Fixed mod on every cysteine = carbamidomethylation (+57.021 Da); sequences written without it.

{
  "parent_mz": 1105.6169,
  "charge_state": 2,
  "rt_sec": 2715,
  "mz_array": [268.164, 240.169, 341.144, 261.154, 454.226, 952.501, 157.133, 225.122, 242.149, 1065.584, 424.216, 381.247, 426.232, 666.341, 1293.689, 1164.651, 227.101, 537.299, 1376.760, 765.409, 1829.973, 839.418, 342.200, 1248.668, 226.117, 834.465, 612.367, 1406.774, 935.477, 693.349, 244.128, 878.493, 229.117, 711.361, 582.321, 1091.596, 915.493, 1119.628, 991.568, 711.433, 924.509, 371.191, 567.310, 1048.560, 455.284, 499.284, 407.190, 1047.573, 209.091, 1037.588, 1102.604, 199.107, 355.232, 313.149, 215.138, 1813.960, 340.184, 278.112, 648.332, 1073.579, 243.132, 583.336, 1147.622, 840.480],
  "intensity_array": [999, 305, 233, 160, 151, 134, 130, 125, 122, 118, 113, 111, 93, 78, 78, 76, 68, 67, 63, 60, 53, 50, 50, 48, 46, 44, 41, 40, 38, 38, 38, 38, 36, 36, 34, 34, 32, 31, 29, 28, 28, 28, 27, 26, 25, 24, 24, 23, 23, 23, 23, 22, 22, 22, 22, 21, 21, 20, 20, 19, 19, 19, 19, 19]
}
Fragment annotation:
  199.107 int PE-CO
  209.091 int PE-H2O
  215.138 int EL-CO
  225.122 int EL-H2O
  227.101 int PE
  229.117 int VE
  240.169 a2
  242.149 int QI
  243.132 int EL
  244.128 y2-NH3
  261.154 y2
  268.164 b2
  278.112 int YN
  340.184 int IPE
  341.144 int PEN
  342.200 int IVE
  355.232 int QLI
  371.191 int EQL
  381.247 b3
  407.190 y3-NH3
  424.216 y3
  454.226 int IPEN
  455.284 int LIVE
  499.284 int IKEQ
  537.299 y4
  582.321 int PENIK
  648.332 y5-H2O
  666.341 y5
  711.361 int PENIKE
  765.409 y6
  834.465 b7
  878.493 y7
  915.493 y15++
  991.568 y8
  1073.579 b9-H2O
  1091.596 b9
  1102.604 y9-NH3
  1119.628 y9
  1248.668 y10
  1376.760 y11
  1829.973 y15
Leading candidate: [+26.0157]-LQIPENIKEQLIVELYNK
Confidence: high
PTMs: an acetaldehyde adduct on the N-terminus
Calculated mass: 2209.2358 Da
Error: -7.5 ppm
Intensity explained: 75%
Bond coverage: 12 of 17
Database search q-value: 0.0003
Organism: Flavobacterium johnsoniae
Measured neutral mass: 2209.219 Da
Order not shown by the fragments: L1-Q2, P4-I7, N17-K18

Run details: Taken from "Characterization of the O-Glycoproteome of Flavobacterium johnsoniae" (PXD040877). In terms of species, the sample is from Flavobacterium johnsoniae UW101. Conditions of this sample: strain: UW101; material: soluble fraction; extract: SDS-PAGE gel bands, trypsin digest. Protease used: trypsin. Acquisition instrument: Orbitrap Fusion Lumos.